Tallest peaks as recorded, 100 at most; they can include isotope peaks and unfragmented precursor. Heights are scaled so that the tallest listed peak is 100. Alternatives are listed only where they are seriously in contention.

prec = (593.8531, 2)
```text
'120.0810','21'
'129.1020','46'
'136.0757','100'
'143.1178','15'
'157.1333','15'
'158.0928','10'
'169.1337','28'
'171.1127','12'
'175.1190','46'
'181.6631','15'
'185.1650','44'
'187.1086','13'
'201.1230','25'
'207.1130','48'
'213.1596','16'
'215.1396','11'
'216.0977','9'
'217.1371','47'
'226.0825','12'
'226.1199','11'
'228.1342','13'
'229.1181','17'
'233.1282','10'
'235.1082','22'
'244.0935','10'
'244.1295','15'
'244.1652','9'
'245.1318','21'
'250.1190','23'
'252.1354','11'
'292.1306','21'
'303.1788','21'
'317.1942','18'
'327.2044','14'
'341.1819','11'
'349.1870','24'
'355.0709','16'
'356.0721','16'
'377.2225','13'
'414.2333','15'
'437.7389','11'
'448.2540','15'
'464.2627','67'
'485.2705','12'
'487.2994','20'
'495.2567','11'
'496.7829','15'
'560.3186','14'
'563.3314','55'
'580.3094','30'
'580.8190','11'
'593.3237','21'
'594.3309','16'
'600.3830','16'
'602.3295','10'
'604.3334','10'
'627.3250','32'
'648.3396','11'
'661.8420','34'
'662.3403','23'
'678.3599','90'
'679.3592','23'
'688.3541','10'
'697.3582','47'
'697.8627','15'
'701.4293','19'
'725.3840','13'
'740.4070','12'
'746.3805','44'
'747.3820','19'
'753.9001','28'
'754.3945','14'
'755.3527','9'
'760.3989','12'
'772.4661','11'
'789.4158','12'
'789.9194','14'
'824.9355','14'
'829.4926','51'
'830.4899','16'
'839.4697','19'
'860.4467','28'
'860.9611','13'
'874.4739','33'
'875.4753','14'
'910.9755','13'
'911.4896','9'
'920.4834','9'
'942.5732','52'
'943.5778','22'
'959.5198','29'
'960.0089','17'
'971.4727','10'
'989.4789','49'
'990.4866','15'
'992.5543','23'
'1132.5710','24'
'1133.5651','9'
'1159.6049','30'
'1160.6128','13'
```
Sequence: IMLGATIAQLR
Posterior probability: 90%
Calculated mass: 1185.6904 Da
Bond coverage: 7 of 10
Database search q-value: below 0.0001
Source protein: Carbamoyl phosphate synthase large chain (carB, P9WPK3)
Measured neutral mass: 1185.692 Da
Residues the ladder does not order: I1-M2, A8-L10
Interpreted peaks: 942.57 = y9 | 829.49 = y8 | 217.14 = a2 | 175.12 = y1 | 943.58 = y9 iso1 | 245.13 = b2 | 487.30 = y4 | 701.43 = y6 | 600.38 = y5 | 830.49 = y8 iso1 | 772.47 = y7 | 158.09 = y1-NH3
Further peaks fit a co-eluting peptide: YAGIKDPDEIDVFAAR/3 at m/z 593.97, with 235.11 = b2 | 292.13 = b3 | 317.19 = y3 | 464.26 = y4 | 563.33 = y5 | 648.34 = b6 | 678.36 = y6 | 920.48 = y8 | 1132.57 = y10

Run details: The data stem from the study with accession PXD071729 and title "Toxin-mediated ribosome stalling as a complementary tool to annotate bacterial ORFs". The sample analysed here came from Mycobacterium tuberculosis H37Rv. Digest: trypsin. Acquisition instrument: Orbitrap Eclipse.